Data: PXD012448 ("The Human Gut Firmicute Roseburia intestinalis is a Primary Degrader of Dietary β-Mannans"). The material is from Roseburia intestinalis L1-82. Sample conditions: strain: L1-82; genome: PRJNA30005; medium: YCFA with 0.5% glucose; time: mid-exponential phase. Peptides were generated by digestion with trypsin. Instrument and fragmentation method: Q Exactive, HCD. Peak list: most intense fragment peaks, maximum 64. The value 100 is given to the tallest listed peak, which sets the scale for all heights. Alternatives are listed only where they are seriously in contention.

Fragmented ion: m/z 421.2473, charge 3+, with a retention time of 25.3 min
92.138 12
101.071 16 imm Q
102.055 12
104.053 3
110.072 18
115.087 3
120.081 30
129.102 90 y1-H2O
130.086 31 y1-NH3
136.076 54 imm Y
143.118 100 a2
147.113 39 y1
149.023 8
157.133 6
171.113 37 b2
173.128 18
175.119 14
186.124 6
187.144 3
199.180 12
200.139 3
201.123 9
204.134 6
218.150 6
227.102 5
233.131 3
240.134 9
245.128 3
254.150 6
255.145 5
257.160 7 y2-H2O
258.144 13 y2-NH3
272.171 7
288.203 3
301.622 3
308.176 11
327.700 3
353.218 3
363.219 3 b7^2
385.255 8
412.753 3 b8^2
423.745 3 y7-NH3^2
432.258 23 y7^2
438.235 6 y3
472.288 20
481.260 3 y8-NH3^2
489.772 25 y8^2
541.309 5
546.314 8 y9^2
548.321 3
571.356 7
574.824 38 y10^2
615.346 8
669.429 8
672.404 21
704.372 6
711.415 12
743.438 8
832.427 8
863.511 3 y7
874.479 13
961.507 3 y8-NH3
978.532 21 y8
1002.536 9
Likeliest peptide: IGIDGRLVYQK
How sure: very high, 99%
Close rivals: none
Error: +0.8 ppm; Share of listed intensity explained: 59%; Backbone bonds with an ion: 7 of 10; Protein: Acetate kinase (ackA, C7GEX0); Species: Roseburia intestinalis; Stretches of unproven order: G5-L7, Y9-Q10